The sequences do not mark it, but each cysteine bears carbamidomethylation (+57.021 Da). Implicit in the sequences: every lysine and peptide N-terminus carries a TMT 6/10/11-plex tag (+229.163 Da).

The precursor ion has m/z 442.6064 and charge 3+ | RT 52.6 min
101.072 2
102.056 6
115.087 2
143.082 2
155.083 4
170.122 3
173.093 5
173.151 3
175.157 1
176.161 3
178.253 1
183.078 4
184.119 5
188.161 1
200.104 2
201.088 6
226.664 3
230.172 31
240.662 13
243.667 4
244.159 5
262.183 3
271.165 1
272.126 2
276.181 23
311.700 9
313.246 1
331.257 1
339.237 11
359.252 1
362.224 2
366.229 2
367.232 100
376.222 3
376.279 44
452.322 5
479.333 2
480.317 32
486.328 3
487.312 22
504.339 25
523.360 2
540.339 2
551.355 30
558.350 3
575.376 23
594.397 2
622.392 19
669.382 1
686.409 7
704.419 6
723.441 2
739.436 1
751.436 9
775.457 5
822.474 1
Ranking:
1) HIAAEAQK: 0.99
PTMs: only the fixed ones
Molecular formula: C53[13C]8H102N14[15N]2O16
Share of listed intensity explained: 92%
Bonds covered: 7 of 7
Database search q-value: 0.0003
Species: Desulfitobacterium hafniense
Measured neutral mass: 1324.797 Da
Peptide ends: one end was not made by the enzyme
Explained peaks:
101.072 2 imm Q
102.056 6 imm E
115.087 2 internal AA-CO
143.082 2 internal AA
155.083 4 ?
170.122 3 ?
173.093 5 internal AE-CO
173.151 3 ?
175.157 1 ?
176.161 3 ?
178.253 1 ?
183.078 4 internal AE-H2O
184.119 5 b1^2
188.161 1 ?
200.104 2 internal AQ
201.088 6 internal AE
226.664 3 ?
230.172 31 cleaved tag
240.662 13 b2^2
243.667 4 ?
244.159 5 y2-NH3^2
262.183 3 ?
271.165 1 ?
272.126 2 internal AAE
276.181 23 b3^2
311.700 9 b4^2
313.246 1 ?
331.257 1 ?
339.237 11 a1
359.252 1 y1-NH3
362.224 2 ?
366.229 2 ?
367.232 100 b1
376.222 3 b5^2
376.279 44 y1
452.322 5 a2
479.333 2 ?
480.317 32 b2
486.328 3 y2-H2O
487.312 22 y2-NH3
504.339 25 y2
523.360 2 a3
540.339 2 ?
551.355 30 b3
558.350 3 y3-NH3
575.376 23 y3
594.397 2 a4
622.392 19 b4
669.382 1 ?
686.409 7 y4-H2O
704.419 6 y4
723.441 2 a5
739.436 1 ?
751.436 9 b5
775.457 5 y5
822.474 1 b6

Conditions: Sampled organism(s): Desulfitobacterium hafniense DCB-2. The sample: strain: DCB-2; material: cells; extract: OFF-Gel peptide fraction; fraction: 09. Digested with trypsin. How were the spectra acquired? On Orbitrap Fusion Lumos, using HCD.